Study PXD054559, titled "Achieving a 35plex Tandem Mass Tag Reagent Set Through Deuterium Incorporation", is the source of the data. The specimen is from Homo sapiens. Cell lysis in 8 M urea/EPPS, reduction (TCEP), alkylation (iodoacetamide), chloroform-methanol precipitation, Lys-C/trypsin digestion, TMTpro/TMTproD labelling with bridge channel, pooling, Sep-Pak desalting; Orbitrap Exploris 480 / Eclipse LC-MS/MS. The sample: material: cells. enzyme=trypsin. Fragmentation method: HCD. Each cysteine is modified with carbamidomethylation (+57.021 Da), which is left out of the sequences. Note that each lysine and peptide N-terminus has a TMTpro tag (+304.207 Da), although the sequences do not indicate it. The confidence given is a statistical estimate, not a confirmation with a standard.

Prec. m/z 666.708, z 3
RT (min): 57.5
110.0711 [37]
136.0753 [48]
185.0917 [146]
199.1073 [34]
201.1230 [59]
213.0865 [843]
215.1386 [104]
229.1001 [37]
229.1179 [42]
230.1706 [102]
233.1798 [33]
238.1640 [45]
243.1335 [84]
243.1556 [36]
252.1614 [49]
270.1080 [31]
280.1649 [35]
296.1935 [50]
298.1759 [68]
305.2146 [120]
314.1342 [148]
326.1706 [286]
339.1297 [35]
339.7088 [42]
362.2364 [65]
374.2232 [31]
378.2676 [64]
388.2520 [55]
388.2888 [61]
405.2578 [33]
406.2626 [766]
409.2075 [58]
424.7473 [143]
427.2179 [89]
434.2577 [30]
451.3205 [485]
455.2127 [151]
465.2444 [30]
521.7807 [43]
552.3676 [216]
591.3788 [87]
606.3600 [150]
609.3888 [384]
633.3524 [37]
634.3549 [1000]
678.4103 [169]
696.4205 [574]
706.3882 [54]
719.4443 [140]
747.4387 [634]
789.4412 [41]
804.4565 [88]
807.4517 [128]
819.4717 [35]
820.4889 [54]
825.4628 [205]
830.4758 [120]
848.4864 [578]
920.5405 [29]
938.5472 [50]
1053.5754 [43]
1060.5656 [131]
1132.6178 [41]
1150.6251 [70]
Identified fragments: internal PD-CO 185.0917, internal TP 199.1073, internal DL-CO 201.1230, internal PD 213.0865, internal IT 215.1386, internal PM 229.1001, internal DL 229.1179, internal LE 243.1335, y3-H2O(2+) 296.1935, whole tag 305.2146, internal TPD 314.1342, internal PDL 326.1706, y4-H2O(2+) 339.7088, a1 378.2676, b1 406.2626, internal ITPD 427.2179, y1 451.3205, internal PDLE 455.2127, y2 552.3676, y3-H2O 591.3788, a3 606.3600, y3 609.3888, b3 634.3549, y4-H2O 678.4103, y4 696.4205, a4 719.4443, b4 747.4387, y5-H2O 807.4517, a5 820.4889, y5 825.4628, b5-H2O 830.4758, b5 848.4864, y6-H2O 920.5405, y6 938.5472, y7 1053.5754, b7 1060.5656, y8-H2O 1132.6178, y8 1150.6251
Possible sequences:
1. TPMITPDLESGTK (0.99)
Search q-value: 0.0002; Protein match: Plexin-A1 (PLXNA1, Q9UIW2); Protein's organism: Homo sapiens; Measured neutral mass: 1997.102 Da; Residues the ladder does not order: P2-M3